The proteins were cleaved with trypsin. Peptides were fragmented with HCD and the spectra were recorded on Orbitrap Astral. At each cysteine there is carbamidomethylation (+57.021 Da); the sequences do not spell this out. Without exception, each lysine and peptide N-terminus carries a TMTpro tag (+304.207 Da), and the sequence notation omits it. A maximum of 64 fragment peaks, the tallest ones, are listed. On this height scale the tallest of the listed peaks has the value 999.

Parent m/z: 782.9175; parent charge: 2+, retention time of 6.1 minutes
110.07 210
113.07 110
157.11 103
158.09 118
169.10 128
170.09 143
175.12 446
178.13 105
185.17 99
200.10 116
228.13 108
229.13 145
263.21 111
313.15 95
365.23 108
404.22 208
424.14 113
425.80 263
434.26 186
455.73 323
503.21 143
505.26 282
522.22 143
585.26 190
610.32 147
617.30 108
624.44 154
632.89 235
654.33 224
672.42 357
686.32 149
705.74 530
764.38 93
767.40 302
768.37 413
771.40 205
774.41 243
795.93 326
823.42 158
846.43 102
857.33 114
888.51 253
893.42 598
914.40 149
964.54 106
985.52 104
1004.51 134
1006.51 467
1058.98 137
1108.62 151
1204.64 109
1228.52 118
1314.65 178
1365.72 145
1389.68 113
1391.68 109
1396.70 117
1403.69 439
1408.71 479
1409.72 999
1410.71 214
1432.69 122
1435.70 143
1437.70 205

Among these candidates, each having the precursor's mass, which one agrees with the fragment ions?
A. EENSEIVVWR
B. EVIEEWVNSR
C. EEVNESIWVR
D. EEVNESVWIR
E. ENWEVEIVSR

A
How many b and y ions match? 7 for A, 2 for B, 2 for C, 2 for D and 3 for E.

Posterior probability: 99%
Annotation:
m/z 157.11: y1-H2O
m/z 158.09: y1-NH3
m/z 175.12: y1
m/z 434.26: b1
m/z 672.42: y5
m/z 764.38: b4
m/z 774.41: prec-NH3 2+
m/z 893.42: b5
m/z 985.52: y8-NH3
m/z 1006.51: b6
m/z 1204.64: b8